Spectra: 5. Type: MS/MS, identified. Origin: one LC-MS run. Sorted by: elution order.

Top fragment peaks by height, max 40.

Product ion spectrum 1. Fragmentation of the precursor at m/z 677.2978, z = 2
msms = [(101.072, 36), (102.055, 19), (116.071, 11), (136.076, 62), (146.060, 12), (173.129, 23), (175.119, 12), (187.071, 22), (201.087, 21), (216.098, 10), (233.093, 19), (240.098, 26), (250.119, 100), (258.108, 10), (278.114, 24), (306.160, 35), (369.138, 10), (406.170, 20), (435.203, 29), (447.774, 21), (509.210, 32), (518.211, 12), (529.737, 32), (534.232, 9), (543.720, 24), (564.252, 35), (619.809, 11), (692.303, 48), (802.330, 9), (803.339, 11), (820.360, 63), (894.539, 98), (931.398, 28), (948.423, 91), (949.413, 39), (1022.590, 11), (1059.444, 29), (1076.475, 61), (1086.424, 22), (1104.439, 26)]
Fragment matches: y1+ at 175.119 | y2+ at 306.160 | y3+ at 435.203 | y4+ at 564.252 | y5+ at 692.303 | y6+ at 820.360 | y7+ at 948.423 | y8+ at 1076.475 | b2+ at 278.114 | b3+ at 406.170 | b4+ at 534.232 | y6-NH3+ at 803.339 | y7-NH3+ at 931.398 | y8-NH3+ at 1059.444 | y8-H2O++ at 529.737 | a2+ at 250.119 | int. QE-H2O at 240.098 | int. QE at 258.108 | immonium Q at 101.072 | immonium E at 102.055 | immonium Y at 136.076
Candidates, best first:
* NYQQQQEEMR, probability 0.99
Taxon: Homo sapiens

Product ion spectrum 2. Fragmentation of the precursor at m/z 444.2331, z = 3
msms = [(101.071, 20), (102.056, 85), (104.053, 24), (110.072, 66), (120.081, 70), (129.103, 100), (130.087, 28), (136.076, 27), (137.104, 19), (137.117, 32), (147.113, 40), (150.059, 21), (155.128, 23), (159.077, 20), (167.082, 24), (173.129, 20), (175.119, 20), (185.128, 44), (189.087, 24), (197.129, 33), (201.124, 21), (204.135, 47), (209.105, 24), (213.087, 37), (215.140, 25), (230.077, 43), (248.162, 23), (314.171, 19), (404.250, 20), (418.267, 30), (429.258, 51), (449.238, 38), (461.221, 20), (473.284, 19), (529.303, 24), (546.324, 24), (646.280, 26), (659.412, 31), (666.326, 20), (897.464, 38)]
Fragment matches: y1+ at 147.113 | y2+ at 204.135 | y4+ at 404.250 | y8++ at 429.258 | y1-H2O+ at 129.103 | y1-NH3+ at 130.087 | a1+ at 101.071 | immonium E at 102.056
Candidates, best first:
* QESEPDKLTVGK, probability 0.90
Taxon: Homo sapiens

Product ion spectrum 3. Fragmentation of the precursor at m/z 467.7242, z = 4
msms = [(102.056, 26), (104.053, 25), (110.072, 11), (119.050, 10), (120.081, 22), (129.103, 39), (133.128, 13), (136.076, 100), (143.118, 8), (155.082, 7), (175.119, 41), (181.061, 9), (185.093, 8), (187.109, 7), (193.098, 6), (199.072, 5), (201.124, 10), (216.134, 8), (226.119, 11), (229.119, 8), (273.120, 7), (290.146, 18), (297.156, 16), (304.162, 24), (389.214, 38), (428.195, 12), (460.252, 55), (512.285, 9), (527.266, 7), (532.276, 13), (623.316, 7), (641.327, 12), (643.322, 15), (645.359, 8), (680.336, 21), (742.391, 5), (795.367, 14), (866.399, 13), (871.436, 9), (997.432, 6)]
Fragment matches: y1+ at 175.119 | y2+ at 290.146 | y3+ at 389.214 | y4+ at 460.252 | y5+ at 623.316 | y6+ at 680.336 | y7+ at 795.367 | y8+ at 866.399 | y9+ at 997.432 | b2+ at 216.134 | b6+ at 512.285 | b7+ at 643.322 | b8+ at 742.391 | b9+ at 871.436 | y2-NH3+ at 273.120 | int. PG at 155.082 | int. VE-CO at 201.124 | int. PGA at 226.119 | int. VE at 229.119 | int. PGAA at 297.156 | int. PGAAM at 428.195 | int. PGAAMV at 527.266 | immonium E at 102.056 | immonium M at 104.053 | immonium Y at 136.076
Candidates, best first:
* SKPGAAMVEMADGYAVDR, probability 0.98
Taxon: Homo sapiens

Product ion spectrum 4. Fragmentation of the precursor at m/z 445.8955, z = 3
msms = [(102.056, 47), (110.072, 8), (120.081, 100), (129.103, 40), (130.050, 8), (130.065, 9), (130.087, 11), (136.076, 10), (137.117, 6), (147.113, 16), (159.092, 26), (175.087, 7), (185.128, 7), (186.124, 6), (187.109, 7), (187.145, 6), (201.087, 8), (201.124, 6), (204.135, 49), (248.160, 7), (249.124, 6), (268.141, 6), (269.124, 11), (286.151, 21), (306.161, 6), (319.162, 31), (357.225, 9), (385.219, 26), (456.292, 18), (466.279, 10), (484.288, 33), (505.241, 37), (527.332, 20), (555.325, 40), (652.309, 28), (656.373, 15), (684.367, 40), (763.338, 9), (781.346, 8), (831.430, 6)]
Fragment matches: y1+ at 147.113 | y2+ at 204.135 | y3+ at 319.162 | y4+ at 505.241 | y5+ at 652.309 | y6+ at 781.346 | b2+ at 286.151 | b3+ at 385.219 | b4+ at 484.288 | b5+ at 555.325 | b6+ at 684.367 | b7+ at 831.430 | y1-H2O+ at 129.103 | y1-NH3+ at 130.087 | y2-H2O+ at 186.124 | y2-NH3+ at 187.109 | y6-H2O+ at 763.338 | b2-H2O+ at 268.141 | b2-NH3+ at 269.124 | b4-H2O+ at 466.279 | a1+ at 102.056 | a3+ at 357.225 | a4+ at 456.292 | a5+ at 527.332 | a6+ at 656.373 | int. AE at 201.087 | immonium F at 120.081 | immonium W at 159.092
Candidates, best first:
* ERVVAEFWDGK, probability 0.99
Taxon: Homo sapiens

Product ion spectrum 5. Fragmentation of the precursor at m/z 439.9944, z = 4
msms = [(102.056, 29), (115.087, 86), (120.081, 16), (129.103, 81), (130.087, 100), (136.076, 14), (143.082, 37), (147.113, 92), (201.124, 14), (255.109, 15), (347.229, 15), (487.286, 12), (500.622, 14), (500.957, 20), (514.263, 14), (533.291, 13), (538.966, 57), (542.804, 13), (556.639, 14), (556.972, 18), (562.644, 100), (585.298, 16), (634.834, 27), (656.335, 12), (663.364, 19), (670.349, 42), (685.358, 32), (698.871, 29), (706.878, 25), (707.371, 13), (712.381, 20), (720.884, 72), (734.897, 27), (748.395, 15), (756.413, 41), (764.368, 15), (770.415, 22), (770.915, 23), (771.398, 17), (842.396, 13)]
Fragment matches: y1+ at 147.113 | y3+ at 347.229 | y8++ at 487.286 | y12+++ at 500.622 | y13+++ at 538.966 | y14+++ at 562.644 | b2+ at 143.082 | b6+ at 656.335 | y1-H2O+ at 129.103 | y1-NH3+ at 130.087 | y9-NH3++ at 542.804 | a2+ at 115.087 | int. TV at 201.124 | int. DRLE at 514.263 | immonium E at 102.056 | y12+++ M+1 at 500.957
Candidates, best first:
* AADRLEQELLRDTVK, probability 0.99
Taxon: Homo sapiens

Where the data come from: Species: Homo sapiens. Recorded for this sample: material: cultured cells; method: SILAC triplex (light, medium, heavy), Q Exactive HCD DDA; mixed cell types: embryonic stem cells, embryonic stem cell-derived MSC, bone marrow-derived MSC; extract: nuclear protein fraction; fraction: 2. Proteins were proteolysed with trypsin. Fragmentation = HCD.